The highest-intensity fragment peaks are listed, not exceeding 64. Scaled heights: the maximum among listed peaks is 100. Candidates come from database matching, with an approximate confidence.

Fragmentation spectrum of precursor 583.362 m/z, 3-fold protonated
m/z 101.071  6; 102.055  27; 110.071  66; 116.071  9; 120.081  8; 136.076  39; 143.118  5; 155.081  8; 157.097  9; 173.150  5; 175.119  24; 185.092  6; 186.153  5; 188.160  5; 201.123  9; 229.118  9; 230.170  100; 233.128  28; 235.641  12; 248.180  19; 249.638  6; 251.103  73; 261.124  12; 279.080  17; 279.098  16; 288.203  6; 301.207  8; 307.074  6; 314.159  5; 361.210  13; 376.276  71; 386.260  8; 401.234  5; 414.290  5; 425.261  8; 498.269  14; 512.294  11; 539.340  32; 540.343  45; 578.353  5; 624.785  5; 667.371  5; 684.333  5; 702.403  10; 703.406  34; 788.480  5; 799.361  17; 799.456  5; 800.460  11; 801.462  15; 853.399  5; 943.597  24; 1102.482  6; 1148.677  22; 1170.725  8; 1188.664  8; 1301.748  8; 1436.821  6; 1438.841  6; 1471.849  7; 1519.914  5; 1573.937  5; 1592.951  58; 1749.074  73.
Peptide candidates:
  (+229.16)-AIGK(+229.16)DVQAMK(+229.16)	low
Measured neutral mass: 1747.064 Da
Fragment annotation: 376.276 is y1 +K(+229.16) | 578.353 is y3 +AM | 301.207 is b1 +(+229.16)-A | 414.290 is b2 +I | 943.597 is b5 +GK(+229.16)D | 1170.725 is b7 +VQ | 101.071 is immonium Q | 230.170 is cleaved tag

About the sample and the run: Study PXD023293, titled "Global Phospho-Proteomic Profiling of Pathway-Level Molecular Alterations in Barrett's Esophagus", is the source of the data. Species of origin: Homo sapiens. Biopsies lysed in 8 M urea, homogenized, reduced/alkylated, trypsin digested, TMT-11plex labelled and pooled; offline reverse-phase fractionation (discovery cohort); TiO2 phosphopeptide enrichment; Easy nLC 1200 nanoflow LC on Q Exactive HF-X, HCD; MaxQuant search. Recorded for this sample: material: esophageal biopsy; multiplexed: Barrett's esophagus, paired adjacent normal and non-Barrett's control biopsies. The proteins had been digested by trypsin. The mass spectrometer was Q Exactive HF-X. Multiply charged fragments may be listed at their singly charged m/z, since the data were charge-deconvoluted.